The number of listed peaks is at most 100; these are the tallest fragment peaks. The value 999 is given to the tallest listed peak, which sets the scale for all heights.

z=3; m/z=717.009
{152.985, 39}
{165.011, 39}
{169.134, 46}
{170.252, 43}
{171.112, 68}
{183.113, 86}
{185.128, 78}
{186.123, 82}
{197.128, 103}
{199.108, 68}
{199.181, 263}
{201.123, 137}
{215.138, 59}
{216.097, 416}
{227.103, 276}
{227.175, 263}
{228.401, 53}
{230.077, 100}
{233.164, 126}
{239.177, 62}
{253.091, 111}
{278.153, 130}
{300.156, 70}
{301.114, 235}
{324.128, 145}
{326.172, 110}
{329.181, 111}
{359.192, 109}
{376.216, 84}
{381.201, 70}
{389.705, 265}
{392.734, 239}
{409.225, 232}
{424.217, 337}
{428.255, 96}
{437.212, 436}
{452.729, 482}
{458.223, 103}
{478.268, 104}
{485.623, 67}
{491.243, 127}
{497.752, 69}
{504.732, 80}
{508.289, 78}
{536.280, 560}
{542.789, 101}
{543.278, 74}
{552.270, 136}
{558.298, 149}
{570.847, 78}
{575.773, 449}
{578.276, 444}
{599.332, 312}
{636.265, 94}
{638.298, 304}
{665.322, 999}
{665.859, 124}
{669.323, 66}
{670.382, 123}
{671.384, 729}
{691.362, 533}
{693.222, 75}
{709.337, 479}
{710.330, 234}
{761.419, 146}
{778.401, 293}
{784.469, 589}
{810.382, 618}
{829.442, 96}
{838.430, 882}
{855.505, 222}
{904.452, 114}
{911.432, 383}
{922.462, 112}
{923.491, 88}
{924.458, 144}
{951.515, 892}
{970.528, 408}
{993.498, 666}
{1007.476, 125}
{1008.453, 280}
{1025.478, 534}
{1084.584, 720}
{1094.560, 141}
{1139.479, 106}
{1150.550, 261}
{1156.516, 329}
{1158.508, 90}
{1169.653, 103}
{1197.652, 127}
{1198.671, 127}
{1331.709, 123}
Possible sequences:
- HDALVELSGAMNTTAC(+57.02)SLMK (confident)
Chemical formula: C88H149N25O31S3 | Share of listed intensity explained: 41% | Bond coverage: 15 of 19 | Species: Homo sapiens | Measured neutral mass: 2148.005 Da | Stretches of unproven order: H1-D2, S8-G9, S17-L18, M19-K20
What each peak is: 665.322 b(6)+; 993.498 b(10)+; 810.382 y(7)+; 536.280 b(5)+; 1025.478 y(9)+; 452.729 b(9)-H2O++; 709.337 y(6)+; 437.212 b(4)+; 216.097 int. SGA; 911.432 y(8)+; 424.217 b(8)-H2O++; 1156.516 y(10)+; 638.298 y(5)+; 778.401 b(7)+; 1008.453 y(9)-NH3+; 389.705 b(7)++; 324.128 b(3)+; 278.153 y(2)+; 1007.476 y(9)-H2O+; 904.452 b(9)-H2O+; 922.462 b(9)+; 253.091 b(2)+; 329.181 int. LSGA; 1139.479 y(10)-NH3+; 478.268 y(4)+; 504.732 y(9)-NH3++; 508.289 a(5)+; 300.156 int. DAL

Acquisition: Derived from Homo sapiens. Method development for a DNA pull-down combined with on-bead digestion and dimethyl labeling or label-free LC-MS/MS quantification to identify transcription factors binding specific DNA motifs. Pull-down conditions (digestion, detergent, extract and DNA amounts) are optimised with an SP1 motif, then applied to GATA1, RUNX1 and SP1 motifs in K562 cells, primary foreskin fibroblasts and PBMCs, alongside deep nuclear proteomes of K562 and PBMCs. Conditions of this sample: strain: K562; treatment: none (nuclear proteome); extract: nuclear extract, FASP digest; method: label-free, SAX fractionation; fraction: SAX pH 5. Frag. method: HCD.